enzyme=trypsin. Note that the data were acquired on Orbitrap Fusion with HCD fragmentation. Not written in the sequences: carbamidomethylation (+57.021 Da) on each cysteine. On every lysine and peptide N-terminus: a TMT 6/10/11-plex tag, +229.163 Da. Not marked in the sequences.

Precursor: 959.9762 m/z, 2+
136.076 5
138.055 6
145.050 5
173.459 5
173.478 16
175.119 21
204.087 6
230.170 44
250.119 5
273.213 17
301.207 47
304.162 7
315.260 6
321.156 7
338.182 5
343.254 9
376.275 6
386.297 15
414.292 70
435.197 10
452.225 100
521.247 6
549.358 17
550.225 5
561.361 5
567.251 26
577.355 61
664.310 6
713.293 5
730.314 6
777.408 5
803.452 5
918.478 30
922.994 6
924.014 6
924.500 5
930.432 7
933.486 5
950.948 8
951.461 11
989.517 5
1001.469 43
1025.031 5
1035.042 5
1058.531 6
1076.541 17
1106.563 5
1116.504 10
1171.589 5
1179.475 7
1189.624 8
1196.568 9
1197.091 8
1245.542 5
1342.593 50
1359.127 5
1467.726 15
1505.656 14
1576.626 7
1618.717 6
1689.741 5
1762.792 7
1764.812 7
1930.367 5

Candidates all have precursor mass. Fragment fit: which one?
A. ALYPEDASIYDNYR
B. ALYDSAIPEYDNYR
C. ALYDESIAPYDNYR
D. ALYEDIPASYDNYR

ALYPEDASIYDNYR, choice A. The b and y ion matches total 20 for A, 13 for B, 13 for C and 13 for D.

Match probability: 99%
Annotation: 452.225 is y3; 414.292 is b2; 577.355 is b3; 1342.593 is y11; 301.207 is b1; 230.170 is intact tag; 1001.469 is y8; 918.478 is b6; 567.251 is y4; 175.119 is y1; 549.358 is a3; 273.213 is a1; 1076.541 is b8; 386.297 is a2; 1467.726 is b11; 1505.656 is y12; 951.461 is parent-NH3²⁺; 435.197 is y3-NH3; 1116.504 is y9; 1189.624 is b9; 930.432 is y7; 321.156 is y2-NH3; 730.314 is y5; 1058.531 is b8-H2O; 989.517 is b7; 338.182 is y2; 550.225 is y4-NH3; 1245.542 is y10; 803.452 is b5; 136.076 is imm(Y); 713.293 is y5-NH3